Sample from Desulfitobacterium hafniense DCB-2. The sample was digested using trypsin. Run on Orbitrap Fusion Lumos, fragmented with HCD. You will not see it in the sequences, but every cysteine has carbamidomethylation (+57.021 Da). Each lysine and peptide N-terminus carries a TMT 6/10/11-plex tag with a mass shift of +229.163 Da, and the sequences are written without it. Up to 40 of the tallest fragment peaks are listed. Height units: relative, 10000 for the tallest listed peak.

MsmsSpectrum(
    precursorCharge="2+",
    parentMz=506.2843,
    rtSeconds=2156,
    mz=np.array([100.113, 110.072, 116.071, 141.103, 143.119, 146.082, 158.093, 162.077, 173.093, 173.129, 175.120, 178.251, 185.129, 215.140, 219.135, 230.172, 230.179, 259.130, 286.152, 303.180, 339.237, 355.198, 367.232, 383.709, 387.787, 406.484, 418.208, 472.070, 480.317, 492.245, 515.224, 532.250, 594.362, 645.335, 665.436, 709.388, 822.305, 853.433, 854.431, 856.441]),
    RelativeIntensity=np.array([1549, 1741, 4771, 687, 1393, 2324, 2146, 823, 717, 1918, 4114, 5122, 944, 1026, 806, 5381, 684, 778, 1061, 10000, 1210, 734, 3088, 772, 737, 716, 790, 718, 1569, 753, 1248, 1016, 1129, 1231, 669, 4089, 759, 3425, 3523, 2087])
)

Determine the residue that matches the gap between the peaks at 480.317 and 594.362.
The step is 114.045; asparagine (N) has residue mass 114.043 and matches it.

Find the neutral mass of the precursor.
1010.554 Da, found by subtracting 1.00728 from the m/z and multiplying the difference by 2.

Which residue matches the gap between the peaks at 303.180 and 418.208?
The gap equals 115.028 and corresponds to asparagine (N) with deamidation, which has a residue mass of 115.027.

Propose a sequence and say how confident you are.
HLNN[+0.9840]GAR (prob. 99%)

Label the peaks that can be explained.
H immonium 110.07 | y1-NH3 158.09 | y1 175.12 | tag ion 230.17 | y3-NH3 286.15 | y3 303.18 | a1 339.24 | b4++ 355.20 | b1 367.23 | b5++ 383.71 | y4 418.21 | b2 480.32 | y5-NH3 515.22 | y5 532.25 | b3 594.36 | y6 645.34 | b4 709.39

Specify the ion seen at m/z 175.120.
The m/z 175.120 peak is y1, meaning the last residue (R), charge 1+.